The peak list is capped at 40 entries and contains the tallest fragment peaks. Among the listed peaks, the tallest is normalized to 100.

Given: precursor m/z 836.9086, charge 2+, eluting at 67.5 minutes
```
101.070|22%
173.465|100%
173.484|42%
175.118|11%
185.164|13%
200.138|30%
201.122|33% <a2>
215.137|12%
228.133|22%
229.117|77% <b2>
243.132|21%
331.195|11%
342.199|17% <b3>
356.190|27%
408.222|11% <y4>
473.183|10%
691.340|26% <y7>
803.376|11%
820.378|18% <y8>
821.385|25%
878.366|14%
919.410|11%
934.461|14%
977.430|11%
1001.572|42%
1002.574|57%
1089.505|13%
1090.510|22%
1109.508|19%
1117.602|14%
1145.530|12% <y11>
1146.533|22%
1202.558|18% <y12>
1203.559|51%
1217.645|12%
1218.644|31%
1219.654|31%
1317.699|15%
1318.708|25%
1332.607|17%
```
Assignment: VEIEGPDIEGPEGGFK - about even; else VELEGPDIEGPEGGFK - about even
Neutral mass: 1671.803 Da

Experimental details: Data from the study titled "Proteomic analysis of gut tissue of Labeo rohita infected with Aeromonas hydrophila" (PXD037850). The sample comes from Labeo rohita. Conditions of this sample: material: intestine tissue; treatment: vehicle (PBS injection); time: 48 hours post infection. Proteolysis was carried out with trypsin. Spectra from Orbitrap Fusion, fragmentation method HCD.